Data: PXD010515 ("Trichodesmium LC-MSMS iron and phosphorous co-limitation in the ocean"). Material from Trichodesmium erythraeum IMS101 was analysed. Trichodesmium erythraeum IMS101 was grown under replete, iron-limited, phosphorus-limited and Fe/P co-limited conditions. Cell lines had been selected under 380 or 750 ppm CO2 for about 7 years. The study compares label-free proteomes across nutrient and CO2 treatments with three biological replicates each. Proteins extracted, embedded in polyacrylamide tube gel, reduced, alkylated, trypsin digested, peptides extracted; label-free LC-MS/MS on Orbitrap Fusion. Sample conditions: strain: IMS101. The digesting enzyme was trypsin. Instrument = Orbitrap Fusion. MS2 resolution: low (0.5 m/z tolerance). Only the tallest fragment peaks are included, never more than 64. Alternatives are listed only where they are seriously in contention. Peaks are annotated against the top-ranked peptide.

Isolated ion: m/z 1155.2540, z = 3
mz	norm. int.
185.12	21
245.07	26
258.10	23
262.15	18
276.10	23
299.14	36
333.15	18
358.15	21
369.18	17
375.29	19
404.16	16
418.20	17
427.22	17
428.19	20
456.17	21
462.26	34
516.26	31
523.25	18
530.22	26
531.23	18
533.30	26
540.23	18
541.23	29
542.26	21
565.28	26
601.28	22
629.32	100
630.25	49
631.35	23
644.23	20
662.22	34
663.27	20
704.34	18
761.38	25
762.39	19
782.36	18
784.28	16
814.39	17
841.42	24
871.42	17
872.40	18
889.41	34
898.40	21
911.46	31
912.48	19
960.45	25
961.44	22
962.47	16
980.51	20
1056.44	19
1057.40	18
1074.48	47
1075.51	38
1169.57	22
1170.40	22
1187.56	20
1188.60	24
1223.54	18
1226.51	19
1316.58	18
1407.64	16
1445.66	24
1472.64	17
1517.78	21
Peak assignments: 276.10 = y2; 375.29 = y3; 462.26 = y4; 533.30 = y5; 662.22 = y6; 761.38 = y7; 889.41 = y8; 960.45 = y9; 1074.48 = y10; 1187.56 = y11; 1316.58 = y12; 1445.66 = y13; 369.18 = b4; 516.26 = b5; 629.32 = b6; 841.42 = b8; 1056.44 = b10; 1169.57 = b11; 1226.51 = b12; 258.10 = y2-18; 358.15 = y3-17; 872.40 = y8-17; 601.28 = a6; 630.25 = b6 M+1; 1075.51 = y10 M+1
Possible identities:
* VGDPM(ox)LPDTNIGPLATPSILEELNAQVEASVEK 0.99
PTMs: oxidation on M5
Mass error: -1.1 ppm
Matched intensity: 48%
Cleavages seen: 19 of 32
Organism: Trichodesmium erythraeum
Observed mass: 3462.740 Da